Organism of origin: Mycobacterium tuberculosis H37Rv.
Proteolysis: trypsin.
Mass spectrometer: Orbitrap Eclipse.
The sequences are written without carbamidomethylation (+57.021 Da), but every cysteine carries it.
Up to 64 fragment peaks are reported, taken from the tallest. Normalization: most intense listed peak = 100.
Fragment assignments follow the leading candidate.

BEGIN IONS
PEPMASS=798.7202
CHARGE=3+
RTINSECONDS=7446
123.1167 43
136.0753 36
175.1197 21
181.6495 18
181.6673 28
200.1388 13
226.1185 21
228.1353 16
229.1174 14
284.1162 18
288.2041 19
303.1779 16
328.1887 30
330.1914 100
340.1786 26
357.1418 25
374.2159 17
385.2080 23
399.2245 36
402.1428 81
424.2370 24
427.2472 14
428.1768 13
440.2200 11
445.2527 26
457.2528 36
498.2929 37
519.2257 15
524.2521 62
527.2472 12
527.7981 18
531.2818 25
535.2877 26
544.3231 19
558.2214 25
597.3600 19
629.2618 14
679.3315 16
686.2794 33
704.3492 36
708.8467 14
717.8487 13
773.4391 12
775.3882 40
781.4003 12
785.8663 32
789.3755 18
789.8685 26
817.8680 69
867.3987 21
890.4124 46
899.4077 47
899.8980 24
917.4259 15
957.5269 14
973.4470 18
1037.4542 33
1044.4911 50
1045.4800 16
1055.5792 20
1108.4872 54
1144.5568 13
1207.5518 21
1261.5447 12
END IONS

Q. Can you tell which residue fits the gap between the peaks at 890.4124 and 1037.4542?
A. The spacing comes out at 147.0418. That corresponds to methionine (M) with oxidation, residue mass 147.0354.

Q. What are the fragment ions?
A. 175.1197 [y1], 303.1779 [y3], 374.2159 [y4], 445.2527 [y5], 544.3231 [y6], 704.3492 [y7], 775.3882 [y8], 890.4124 [y9], 1037.4542 [y10], 519.2257 [y10++], 1108.4872 [y11], 1207.5518 [y12], 817.8680 [y17++], 899.4077 [y18++], 328.1887 [b3], 498.2929 [b5], 597.3600 [b6], 973.4470 [y10-CH4SO], 1044.4911 [y11-CH4SO], 785.8663 [y17-CH4SO++], 867.3987 [y18-CH4SO++], 357.1418 [internal PGSD], 399.2245 [internal DIVA], 428.1768 [internal PGSDA], 527.2472 [internal PGSDAV], 136.0753 [Imm-Y]

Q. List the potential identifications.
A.
  VDIVAVYPGSDAVAM[+15.9949]DACVAAGAR (near certain, 99%)